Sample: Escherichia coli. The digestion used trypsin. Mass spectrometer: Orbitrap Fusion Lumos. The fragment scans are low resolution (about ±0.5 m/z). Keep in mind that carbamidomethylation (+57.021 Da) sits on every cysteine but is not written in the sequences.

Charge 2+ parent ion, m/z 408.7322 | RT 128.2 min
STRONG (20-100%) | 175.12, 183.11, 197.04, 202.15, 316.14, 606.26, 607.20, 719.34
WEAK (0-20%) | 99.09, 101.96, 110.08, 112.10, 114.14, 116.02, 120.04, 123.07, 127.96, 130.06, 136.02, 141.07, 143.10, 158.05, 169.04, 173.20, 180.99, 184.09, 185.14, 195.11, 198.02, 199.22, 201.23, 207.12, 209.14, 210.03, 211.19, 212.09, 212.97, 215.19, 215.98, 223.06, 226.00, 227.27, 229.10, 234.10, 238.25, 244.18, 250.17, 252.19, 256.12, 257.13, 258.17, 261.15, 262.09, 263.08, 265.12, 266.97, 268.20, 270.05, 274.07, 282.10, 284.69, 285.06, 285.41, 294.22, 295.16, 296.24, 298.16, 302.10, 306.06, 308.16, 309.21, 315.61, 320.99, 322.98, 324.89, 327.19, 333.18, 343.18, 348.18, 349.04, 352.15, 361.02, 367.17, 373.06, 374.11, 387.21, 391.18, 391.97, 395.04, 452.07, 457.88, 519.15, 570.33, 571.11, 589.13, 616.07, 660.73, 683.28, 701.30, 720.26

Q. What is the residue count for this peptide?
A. 8 amino acid residues.

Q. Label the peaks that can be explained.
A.
mz,ion
175.12,y1
333.18,y3
519.15,y5
606.26,y6
719.34,y7
211.19,b2
298.16,b3
158.05,y1-NH3
229.10,y2-NH3
316.14,y3-NH3
367.17,b4-H2O
183.11,a2
270.05,a3
607.20,y6 M+1
720.26,y7 M+1

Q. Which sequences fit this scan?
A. PLSSVSAR (almost certain, 99%)

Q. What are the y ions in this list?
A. y1, y3, y5, y6 and y7.

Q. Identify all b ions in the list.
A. b2 and b3.

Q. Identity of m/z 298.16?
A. The m/z 298.16 peak is b3, meaning the first 3 residues (PLS), charge 1+.

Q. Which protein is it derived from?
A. Lactose operon repressor (lacI, P03023), residues 188 to 195; the same sequence is also encoded elsewhere (other genes: 1).